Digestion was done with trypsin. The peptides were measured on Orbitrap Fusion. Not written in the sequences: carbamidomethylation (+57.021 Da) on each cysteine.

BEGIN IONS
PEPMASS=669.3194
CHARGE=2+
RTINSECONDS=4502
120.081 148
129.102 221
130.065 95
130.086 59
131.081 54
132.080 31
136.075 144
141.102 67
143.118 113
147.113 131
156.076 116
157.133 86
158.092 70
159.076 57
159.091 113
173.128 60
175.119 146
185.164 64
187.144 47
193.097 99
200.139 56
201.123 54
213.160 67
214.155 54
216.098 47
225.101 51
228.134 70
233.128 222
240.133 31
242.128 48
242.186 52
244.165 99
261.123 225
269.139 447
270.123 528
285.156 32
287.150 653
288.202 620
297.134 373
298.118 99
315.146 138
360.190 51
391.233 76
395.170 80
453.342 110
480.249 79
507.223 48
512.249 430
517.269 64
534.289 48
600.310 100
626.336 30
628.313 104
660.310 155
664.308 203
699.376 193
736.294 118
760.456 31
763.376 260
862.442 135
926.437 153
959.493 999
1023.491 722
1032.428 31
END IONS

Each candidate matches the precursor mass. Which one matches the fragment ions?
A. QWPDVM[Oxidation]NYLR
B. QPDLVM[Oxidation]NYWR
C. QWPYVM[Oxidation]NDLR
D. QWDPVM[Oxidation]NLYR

Candidate C. Matched fragment ions of the b and y series: 6 for A, 1 for B, 9 for C and 4 for D.

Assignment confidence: 0.99
Identified fragments: y8-CH4SO 959.493 | y8 1023.491 | a2 287.150 | y2 288.202 | y8++ 512.249 | b2-H2O 297.134 | y6 763.376 | int PY 261.123 | int PY-CO 233.128 | y5 664.308 | y6-CH4SO 699.376 | prec-H2O++ 660.310 | y7 926.437 | y1 175.119 | imm. Y 136.075 | b2 315.146 | y7-CH4SO 862.442 | int PYVM[Oxidation]ND 736.294 | imm. W 159.091 | y5-CH4SO 600.310 | b2-NH3 298.118 | b3-NH3 395.170 | y8-CH4SO++ 480.249 | y1-NH3 158.092 | y4 517.269 | int PYV 360.190 | int PYVM[Oxidation] 507.223 | b8-H2O 1032.428